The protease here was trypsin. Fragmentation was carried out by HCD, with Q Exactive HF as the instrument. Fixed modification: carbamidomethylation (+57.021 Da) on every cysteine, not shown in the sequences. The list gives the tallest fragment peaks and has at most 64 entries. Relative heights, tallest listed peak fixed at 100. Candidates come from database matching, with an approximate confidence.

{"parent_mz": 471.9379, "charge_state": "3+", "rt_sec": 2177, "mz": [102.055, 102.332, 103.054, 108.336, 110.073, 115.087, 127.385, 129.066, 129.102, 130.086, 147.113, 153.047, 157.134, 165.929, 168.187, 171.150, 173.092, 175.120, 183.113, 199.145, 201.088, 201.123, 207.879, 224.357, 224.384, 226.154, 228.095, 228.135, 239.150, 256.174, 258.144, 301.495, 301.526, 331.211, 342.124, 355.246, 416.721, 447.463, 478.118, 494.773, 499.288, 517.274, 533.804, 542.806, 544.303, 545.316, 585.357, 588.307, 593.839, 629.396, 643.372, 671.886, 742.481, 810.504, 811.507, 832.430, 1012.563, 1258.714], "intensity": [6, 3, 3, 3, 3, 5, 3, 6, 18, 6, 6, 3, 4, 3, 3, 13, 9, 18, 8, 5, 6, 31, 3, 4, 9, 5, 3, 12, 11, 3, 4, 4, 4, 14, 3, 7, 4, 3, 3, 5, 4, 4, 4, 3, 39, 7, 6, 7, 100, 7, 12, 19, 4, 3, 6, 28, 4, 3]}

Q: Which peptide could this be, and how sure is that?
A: AGVVVRPFAGEGVR (0.99)

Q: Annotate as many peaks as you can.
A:
| m/z | ion |
|---|---|
| 102.055 | immonium E |
| 129.066 | b2 |
| 171.150 | int VV-28 |
| 175.120 | y1 |
| 199.145 | int VV |
| 228.135 | b3 |
| 331.211 | y3 |
| 355.246 | int VVR |
| 416.721 | y8^2+ |
| 494.773 | y9^2+ |
| 517.274 | y5 |
| 544.303 | y10^2+ |
| 588.307 | y6 |
| 593.839 | y11^2+ |
| 643.372 | y12^2+ |
| 671.886 | y13^2+ |
| 832.430 | y8 |

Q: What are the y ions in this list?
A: y1, y3, y5, y6, y8, y9, y10, y11, y12 and y13.

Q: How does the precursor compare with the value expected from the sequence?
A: m/z (calc) = 471.9369; error = +2.1 ppm.

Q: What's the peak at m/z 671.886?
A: The ion observed at m/z 671.886 is y13^2+. It represents the last 13 residues (GVVVRPFAGEGVR), charge 2+.

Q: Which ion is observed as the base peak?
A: m/z 593.839 is y11^2+: the last 11 residues (VVRPFAGEGVR), charge 2+.